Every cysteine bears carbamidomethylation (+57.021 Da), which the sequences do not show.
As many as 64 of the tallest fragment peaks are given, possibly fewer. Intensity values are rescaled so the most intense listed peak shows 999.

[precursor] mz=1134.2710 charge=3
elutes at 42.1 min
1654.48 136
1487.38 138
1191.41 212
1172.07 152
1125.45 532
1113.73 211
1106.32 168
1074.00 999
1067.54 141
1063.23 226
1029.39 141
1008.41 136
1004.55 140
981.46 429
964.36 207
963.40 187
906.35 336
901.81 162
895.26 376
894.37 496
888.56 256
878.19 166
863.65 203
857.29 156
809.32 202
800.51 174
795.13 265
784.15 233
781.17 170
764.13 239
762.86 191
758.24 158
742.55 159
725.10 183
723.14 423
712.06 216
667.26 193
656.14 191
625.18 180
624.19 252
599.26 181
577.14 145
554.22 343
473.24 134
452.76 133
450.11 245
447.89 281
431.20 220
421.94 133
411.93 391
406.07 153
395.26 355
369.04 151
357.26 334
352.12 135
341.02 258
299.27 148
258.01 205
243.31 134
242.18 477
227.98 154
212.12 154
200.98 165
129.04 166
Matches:
  IQVAIQQLSTAGNNVDINVEDLTQLVTQFTK (fairly high)
Modified residues: none
Mass error: +0.8 ppm
Intensity explained: 27%
Bond coverage: 11 of 30
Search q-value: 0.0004
Stretches of unproven order: I1-Q2, I5-Q7, T10-V19, E20-T23, Q24-L25, T27-Q28, F29-K31
Peak assignments: b8 894.37, b2 242.18, b9 981.46, y6 723.14, b4 411.93, y3 395.26, b3 341.02, y5 624.19, y12^2 712.06, y8 964.36, b9-18 963.40, b7 781.17, y1-18 129.04

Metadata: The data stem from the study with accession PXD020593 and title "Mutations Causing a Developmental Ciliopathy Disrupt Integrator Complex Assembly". Species in the dataset: Drosophila melanogaster and Homo sapiens. Conditions of this sample: strain: S2. Peptides were generated by digestion with trypsin. Mass spectrometer used: Orbitrap Fusion. Fragments were measured at unit resolution, so match them within 0.5 m/z.